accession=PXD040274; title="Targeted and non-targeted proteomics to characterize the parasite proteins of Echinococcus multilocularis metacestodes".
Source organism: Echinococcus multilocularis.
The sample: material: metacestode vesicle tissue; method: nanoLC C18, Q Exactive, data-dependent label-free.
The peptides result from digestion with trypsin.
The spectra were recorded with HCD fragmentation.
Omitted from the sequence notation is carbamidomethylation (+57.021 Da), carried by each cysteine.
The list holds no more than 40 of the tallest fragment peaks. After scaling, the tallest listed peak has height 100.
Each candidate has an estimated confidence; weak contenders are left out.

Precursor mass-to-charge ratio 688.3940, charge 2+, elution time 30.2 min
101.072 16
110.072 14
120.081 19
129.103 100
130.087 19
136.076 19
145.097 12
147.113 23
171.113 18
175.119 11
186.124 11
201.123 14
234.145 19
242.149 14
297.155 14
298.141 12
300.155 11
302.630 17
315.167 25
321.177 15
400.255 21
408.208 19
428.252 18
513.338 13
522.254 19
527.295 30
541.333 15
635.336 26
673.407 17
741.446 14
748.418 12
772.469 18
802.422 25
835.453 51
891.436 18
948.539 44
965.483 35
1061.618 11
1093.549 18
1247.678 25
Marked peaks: 129.10 = y1-H2O; 130.09 = y1-NH3; 147.11 = y1; 186.12 = b2; 201.12 = internal LS; 234.15 = y2; 297.16 = b3-H2O; 298.14 = b3-NH3; 300.16 = internal GEI; 315.17 = b3; 321.18 = y3; 400.26 = a4; 408.21 = y4; 428.25 = b4; 513.34 = a5; 522.25 = y5; 541.33 = b5; 635.34 = y6; 741.45 = b7; 748.42 = y7; 835.45 = y8; 948.54 = y9; 1061.62 = y10; 1247.68 = y12
Suggested sequence: KGEILSLLNSSSK (0.99)
Modifications: none; Mass error: +1.2 ppm; Matched intensity: 65%; Bonds covered: 12 of 12; Taxon: Echinococcus multilocularis; Precursor neutral mass: 1374.773 Da; Order not shown by the fragments: none
Further peaks fit a co-eluting peptide: VAIQYFQPSAPR, charge 2, m/z 688.87; its peaks: 171.11 = b2; 175.12 = y1; 527.30 = y5; 802.42 = y7; 965.48 = y8; 1093.55 = y9